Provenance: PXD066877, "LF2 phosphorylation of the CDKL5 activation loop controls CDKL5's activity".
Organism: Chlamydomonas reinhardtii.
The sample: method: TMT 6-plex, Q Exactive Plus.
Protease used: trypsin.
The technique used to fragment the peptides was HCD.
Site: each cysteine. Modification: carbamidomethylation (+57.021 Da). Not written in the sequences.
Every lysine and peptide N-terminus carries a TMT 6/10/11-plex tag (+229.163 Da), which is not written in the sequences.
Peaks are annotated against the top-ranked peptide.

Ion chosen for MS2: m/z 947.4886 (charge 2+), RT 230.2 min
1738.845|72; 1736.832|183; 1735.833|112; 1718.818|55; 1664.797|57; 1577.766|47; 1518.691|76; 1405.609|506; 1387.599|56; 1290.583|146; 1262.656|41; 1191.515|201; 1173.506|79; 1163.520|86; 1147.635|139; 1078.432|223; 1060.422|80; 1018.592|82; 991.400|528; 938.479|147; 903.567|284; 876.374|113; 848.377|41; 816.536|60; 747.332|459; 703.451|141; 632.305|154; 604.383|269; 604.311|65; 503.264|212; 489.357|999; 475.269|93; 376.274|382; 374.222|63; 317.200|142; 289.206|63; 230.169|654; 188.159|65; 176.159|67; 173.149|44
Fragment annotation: 230.169: whole tag, 289.206: a1, 317.200: b1, 374.222: b2, 376.274: y1, 475.269: a3, 489.357: y2, 503.264: b3, 604.311: a4, 604.383: y3, 632.305: b4, 703.451: y4, 747.332: b5, 816.536: y5, 848.377: a6, 876.374: b6, 903.567: y6, 938.479: prec-H2O²⁺, 991.400: b7, 1018.592: y7, 1060.422: b8-H2O, 1078.432: b8, 1147.635: y8, 1163.520: a9, 1173.506: b9-H2O, 1191.515: b9, 1262.656: y9, 1290.583: b10, 1387.599: b11-H2O, 1405.609: b11, 1518.691: b12, 1577.766: y12
Candidate sequences:
1) SGEEDEDSLVDLK	99%
Mods: only the fixed ones; Chemical formula: C74[13C]8H134N16[15N]2O32; Calculated monoisotopic mass: 1892.9621 Da; Error: +0.3 ppm; Bonds covered: 12 of 12; Source protein: RanBD1 domain-containing protein (CHLRE_09g394450v5, A0A2K3DD98); Neutral mass: 1892.963 Da; Residues whose order the peaks leave open: none